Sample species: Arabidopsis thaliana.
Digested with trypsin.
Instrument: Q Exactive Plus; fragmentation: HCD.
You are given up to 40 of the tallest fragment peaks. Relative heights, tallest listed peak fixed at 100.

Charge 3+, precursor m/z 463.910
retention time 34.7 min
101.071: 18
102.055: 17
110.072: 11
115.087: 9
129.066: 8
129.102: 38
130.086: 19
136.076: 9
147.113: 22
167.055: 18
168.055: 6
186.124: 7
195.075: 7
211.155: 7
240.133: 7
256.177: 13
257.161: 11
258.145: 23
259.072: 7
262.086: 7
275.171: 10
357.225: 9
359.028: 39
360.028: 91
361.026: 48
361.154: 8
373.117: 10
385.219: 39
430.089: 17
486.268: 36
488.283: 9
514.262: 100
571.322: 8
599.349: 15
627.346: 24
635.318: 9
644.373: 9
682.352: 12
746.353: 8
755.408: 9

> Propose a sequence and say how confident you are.
#1 RVEELQM(ox)NVQK (very strong)

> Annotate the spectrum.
{"imm Q": 101.071, "imm E": 102.055, "y1-18": 129.102, "y1-17": 130.086, "y1": 147.113, "b2": 256.177, "y2-18": 257.161, "y2-17": 258.145, "y2": 275.171, "a3": 357.225, "internal M(ox)NV": 361.154, "b3": 385.219, "a4": 486.268, "y4": 488.283, "b4": 514.262, "y5-64": 571.322, "a5": 599.349, "b5": 627.346, "y5": 635.318, "y6-17": 746.353, "b6": 755.408}

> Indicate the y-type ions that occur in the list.
y1, y2, y4 and y5.

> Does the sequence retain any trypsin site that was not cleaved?
1, namely after R1.

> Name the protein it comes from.
Small ribosomal subunit protein uS3c (rps3, P56798), residues 91 to 101.